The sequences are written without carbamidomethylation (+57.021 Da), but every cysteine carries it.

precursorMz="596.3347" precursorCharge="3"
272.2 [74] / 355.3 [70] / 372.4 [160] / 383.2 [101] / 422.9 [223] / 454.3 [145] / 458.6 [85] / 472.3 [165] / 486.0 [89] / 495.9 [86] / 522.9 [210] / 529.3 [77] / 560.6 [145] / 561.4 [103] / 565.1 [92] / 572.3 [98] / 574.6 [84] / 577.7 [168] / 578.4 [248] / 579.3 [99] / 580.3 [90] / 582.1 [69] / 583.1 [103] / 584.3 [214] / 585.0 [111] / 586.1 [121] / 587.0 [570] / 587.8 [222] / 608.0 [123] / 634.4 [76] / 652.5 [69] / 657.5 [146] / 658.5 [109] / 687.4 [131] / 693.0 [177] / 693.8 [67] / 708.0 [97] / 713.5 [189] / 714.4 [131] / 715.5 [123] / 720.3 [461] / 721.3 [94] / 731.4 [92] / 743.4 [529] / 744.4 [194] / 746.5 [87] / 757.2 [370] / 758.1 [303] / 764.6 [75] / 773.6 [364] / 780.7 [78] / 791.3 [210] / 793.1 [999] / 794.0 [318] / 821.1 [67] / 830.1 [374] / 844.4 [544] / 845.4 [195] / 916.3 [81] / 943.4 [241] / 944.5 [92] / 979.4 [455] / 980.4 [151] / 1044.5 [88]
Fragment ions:
- 844.4: y7 or b7
- 743.4: y6
- 830.1: y14^2+
- 757.2: b13^2+
- 773.6: y13^2+
- 943.4: b8 or y8
- 422.9: y7^2+ or b7^2+
- 522.9: b9^2+
- 744.4: y6 iso1
- 472.3: y8^2+ or b8^2+
- 372.4: y6^2+
- 572.3: y10^2+
- 731.4: b6
- 1044.5: b9
- 764.6: y13-H2O^2+
- 355.3: b3
- 652.5: y11^2+
Candidate: KILECSLVTPEELKK 99%
Chemical formula: C79H139N19O25S
Monoisotopic mass: 1785.9910 Da
Precursor error: -4.9 ppm
Share of listed intensity explained: 32%
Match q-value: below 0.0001

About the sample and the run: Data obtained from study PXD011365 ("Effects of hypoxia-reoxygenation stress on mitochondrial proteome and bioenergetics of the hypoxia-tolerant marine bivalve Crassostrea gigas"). In terms of species, the sample is from Magallana gigas. Sample conditions: material: gill mitochondria; extract: phosphoprotein-enriched mitochondrial proteins. Proteolysis was carried out with trypsin. MS2 resolution: low (0.5 m/z tolerance).